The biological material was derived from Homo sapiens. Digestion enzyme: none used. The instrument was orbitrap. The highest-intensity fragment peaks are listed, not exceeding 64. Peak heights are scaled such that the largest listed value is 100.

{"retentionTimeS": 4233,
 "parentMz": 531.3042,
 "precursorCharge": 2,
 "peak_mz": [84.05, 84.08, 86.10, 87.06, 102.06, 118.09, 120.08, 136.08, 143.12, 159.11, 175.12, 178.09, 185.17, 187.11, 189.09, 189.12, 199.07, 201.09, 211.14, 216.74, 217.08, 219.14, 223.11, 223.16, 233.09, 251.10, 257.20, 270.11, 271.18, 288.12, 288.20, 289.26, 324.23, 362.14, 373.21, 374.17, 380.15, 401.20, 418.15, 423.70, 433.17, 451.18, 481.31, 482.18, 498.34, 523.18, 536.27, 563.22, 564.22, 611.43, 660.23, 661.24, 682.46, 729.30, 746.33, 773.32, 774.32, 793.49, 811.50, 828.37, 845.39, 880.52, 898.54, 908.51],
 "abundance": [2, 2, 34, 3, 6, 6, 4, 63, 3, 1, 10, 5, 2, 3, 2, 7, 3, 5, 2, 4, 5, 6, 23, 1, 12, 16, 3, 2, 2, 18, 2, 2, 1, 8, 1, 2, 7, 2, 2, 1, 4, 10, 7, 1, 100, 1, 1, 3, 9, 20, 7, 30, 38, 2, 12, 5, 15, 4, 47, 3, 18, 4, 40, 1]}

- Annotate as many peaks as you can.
  y1 +R (175.12), y2 +L (288.20), y4 +PI (498.34), y5 +I (611.43), y6 +A (682.46), y7 +E (811.50), y8 +S (898.54), b2 +YS (251.10), b3 +E (380.15), b4 +A (451.18), y2-NH3 (271.18), y4-NH3 (481.31), y7-H2O (793.49), y8-H2O (880.52), b2-H2O (233.09), b3-H2O (362.14), b4-H2O (433.17), a2 (223.11), internal SE-CO (189.09), internal SE-H2O (199.07), internal EA (201.09), internal IP (211.14), internal SE (217.08), internal SEA-H2O (270.11), internal SEA (288.12), internal IPI (324.23), internal SEAI (401.20), E-H2O immonium (84.05), L/I immonium (86.10), E immonium (102.06), Y immonium (136.08)

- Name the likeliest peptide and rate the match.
  * YSEAIPILR (99%)